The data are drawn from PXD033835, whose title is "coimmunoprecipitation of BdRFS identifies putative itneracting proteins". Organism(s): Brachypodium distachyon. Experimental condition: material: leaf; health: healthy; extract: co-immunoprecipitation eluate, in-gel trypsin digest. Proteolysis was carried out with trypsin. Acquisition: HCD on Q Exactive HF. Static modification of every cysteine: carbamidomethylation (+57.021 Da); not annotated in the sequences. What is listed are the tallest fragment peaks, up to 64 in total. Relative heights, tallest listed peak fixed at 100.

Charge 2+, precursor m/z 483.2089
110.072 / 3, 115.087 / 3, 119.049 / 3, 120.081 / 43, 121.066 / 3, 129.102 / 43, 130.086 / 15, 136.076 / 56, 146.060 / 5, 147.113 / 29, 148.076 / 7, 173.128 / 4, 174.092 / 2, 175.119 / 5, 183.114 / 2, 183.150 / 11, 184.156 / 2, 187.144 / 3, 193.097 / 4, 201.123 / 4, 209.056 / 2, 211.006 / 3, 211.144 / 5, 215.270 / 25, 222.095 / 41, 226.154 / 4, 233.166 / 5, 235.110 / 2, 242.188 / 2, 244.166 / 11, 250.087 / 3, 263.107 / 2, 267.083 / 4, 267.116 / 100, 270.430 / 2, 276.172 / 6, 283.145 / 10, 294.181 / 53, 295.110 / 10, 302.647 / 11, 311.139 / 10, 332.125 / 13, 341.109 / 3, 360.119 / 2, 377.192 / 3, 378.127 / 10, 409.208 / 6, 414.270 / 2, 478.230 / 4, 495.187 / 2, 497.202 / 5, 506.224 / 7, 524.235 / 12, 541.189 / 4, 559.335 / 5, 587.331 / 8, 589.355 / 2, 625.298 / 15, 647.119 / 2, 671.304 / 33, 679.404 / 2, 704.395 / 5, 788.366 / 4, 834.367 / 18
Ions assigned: 267.12 -> a2, 136.08 -> Imm-Y, 294.18 -> y2, 129.10 -> y1-H2O, 120.08 -> Imm-F, 671.30 -> y5, 147.11 -> y1, 834.37 -> y6, 130.09 -> y1-NH3, 524.24 -> y4, 378.13 -> FS[+27.9949]D internal, 295.11 -> b2, 283.15 -> YF-CO internal, 311.14 -> YF internal, 506.22 -> y4-H2O, 409.21 -> y3, 276.17 -> y2-H2O, 541.19 -> YFS[+27.9949]D internal, 360.12 -> FS[+27.9949]D-H2O internal
Best candidate: MYFS[+27.9949]DFK
ID confidence: 90%
Calculated monoisotopic mass: 964.4001 Da | Explained intensity: 65% | Bond coverage: 6 of 6 | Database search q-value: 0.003 | Source protein: Aminomethyltransferase (LOC100824957, I1J202) | Taxon: Brachypodium distachyon